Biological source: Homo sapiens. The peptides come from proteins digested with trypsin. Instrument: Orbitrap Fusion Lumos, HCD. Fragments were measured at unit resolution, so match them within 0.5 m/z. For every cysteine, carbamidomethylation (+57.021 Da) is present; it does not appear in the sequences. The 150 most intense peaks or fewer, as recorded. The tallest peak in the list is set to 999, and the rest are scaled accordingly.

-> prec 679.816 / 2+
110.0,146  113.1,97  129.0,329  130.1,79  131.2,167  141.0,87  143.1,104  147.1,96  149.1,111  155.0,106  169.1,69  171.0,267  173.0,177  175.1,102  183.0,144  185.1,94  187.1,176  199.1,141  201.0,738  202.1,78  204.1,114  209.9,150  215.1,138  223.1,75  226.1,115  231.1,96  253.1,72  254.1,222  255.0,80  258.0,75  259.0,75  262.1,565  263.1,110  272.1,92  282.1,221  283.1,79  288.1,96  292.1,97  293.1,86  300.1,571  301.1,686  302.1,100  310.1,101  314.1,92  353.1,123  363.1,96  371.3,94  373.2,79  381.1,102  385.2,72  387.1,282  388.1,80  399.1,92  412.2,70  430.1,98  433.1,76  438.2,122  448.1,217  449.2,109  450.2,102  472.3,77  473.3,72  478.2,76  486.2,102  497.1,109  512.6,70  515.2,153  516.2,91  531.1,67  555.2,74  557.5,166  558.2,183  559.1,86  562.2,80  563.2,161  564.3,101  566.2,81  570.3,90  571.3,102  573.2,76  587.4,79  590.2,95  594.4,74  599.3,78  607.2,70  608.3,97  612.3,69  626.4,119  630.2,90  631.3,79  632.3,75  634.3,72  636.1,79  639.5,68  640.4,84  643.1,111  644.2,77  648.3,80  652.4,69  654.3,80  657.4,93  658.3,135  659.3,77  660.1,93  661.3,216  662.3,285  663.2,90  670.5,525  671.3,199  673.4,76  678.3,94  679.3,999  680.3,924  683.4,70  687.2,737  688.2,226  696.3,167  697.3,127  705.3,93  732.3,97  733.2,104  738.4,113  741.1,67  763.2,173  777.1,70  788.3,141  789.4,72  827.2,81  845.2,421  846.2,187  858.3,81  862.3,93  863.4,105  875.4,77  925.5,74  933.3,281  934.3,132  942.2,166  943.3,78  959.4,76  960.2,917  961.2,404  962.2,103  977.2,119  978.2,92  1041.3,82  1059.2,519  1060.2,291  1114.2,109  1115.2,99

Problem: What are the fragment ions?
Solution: y(1)-H2O = 129.0; y(1) = 147.1; a(2) = 173.0; b(2)-H2O = 183.0; y(2)-NH3 = 187.1; b(2) = 201.0; y(2) = 204.1; a(3) = 272.1; b(3)-H2O = 282.1; b(3) = 300.1; y(3) = 301.1; b(4)-H2O = 381.1; b(4) = 399.1; y(4)-H2O = 412.2; y(4) = 430.1; y(5)-NH3 = 573.2; y(5) = 590.2; prec-H2O(2+) = 670.5; y(6) = 687.2; y(6) M+1 = 688.2; y(7) = 788.3; y(7) M+1 = 789.4; y(8) = 845.2; y(8) M+1 = 846.2; y(9) = 960.2; y(9) M+1 = 961.2; y(10) = 1059.2; y(10) M+1 = 1060.2

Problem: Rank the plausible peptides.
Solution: EAVVDGTPCEPGK (prob. 99%)